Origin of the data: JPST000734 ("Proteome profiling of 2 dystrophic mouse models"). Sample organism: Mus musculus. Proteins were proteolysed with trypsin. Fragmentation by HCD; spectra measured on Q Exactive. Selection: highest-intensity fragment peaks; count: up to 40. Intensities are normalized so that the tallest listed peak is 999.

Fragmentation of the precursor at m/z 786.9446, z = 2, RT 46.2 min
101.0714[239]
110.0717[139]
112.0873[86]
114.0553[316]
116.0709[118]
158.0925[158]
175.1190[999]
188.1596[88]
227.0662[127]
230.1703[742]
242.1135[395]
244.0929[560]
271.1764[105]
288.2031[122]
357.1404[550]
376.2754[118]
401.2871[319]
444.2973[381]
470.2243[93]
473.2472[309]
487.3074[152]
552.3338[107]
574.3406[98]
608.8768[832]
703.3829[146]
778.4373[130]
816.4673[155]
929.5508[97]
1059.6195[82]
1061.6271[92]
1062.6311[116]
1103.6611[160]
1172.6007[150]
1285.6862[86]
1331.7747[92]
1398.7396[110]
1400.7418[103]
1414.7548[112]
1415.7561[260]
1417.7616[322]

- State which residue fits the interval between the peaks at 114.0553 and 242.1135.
  Difference 128.0582, in line with glutamine (Q) (residue mass 128.0586).

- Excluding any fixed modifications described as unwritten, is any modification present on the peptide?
  Yes, it carries acetylation on the N-terminus and a TMT 6/10/11-plex tag on K7.

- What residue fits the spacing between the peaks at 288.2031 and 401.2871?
  Difference 113.0840, in line with leucine or isoleucine (L/I) (residue mass 113.0841).

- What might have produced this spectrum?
  1. [Acetyl]-AQDLSEK[TMT6plex]ELLR	secure

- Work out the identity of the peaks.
  101.0714 [immonium Q] | 112.0873 [immonium R-NH3] | 114.0553 [b1] | 158.0925 [y1-NH3] | 175.1190 [y1] | 230.1703 [intact tag] | 242.1135 [b2] | 244.0929 [QD internal] | 271.1764 [y2-NH3] | 288.2031 [y2] | 357.1404 [b3] | 401.2871 [y3] | 444.2973 [y5^2+] | 470.2243 [b4] | 487.3074 [EK[TMT6plex] internal] | 552.3338 [y7^2+] | 574.3406 [SEK[TMT6plex] internal] | 608.8768 [y8^2+] | 703.3829 [SEK[TMT6plex]E internal] | 778.4373 [precursor-NH3^2+] | 1103.6611 [y7] | 1172.6007 [b8] | 1285.6862 [b9] | 1331.7747 [y9]

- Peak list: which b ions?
  b1, b2, b3, b4, b8 and b9.

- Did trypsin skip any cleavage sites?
  1; cleavage was missed after K7.

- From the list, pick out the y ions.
  y1, y2, y3, y5, y7, y8 and y9.

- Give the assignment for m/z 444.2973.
  For m/z 444.2973, the assignment is y5^2+: the last 5 residues (KELLR), charge 2+.